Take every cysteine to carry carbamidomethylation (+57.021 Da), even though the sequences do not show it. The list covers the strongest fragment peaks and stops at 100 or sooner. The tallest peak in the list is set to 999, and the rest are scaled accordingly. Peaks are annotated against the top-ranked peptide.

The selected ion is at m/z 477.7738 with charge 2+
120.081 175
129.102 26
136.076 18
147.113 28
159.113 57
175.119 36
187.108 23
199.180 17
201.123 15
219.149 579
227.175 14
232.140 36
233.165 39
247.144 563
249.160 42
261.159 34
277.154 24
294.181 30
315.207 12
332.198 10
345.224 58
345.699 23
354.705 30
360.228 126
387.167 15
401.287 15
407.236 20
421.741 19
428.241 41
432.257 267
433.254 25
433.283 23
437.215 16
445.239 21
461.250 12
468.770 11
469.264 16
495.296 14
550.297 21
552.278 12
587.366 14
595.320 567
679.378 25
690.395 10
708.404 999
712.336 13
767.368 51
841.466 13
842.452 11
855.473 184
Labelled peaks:
| m/z | ion |
|---|---|
| 175.119 | y1 |
| 232.140 | y2 |
| 345.224 | y3 |
| 432.257 | y4 |
| 595.320 | y5 |
| 708.404 | y6 |
| 354.705 | y6(2+) |
| 855.473 | y7 |
| 428.241 | y7(2+) |
| 247.144 | b2 |
| 360.228 | b3 |
| 690.395 | y6-18 |
| 345.699 | y6-18(2+) |
| 219.149 | a2 |
| 468.770 | precursor-18(2+) |
| 469.264 | precursor-17(2+) |
| 201.123 | int. SL |
| 233.165 | int. FL-28 |
| 249.160 | int. LY-28 |
| 261.159 | int. FL |
| 277.154 | int. LY |
| 120.081 | imm(F) |
| 136.076 | imm(Y) |
Candidate peptides:
- VFLYSLGR (confidence 99%)
PTMs: none; Theoretical neutral mass: 953.5335 Da; Precursor mass error: -0.4 ppm; Intensity explained: 87%; Measured neutral mass: 953.533 Da

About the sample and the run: Conditions of this sample: run type: standard. Peptides were fragmented with HCD. Material: synthetic peptides.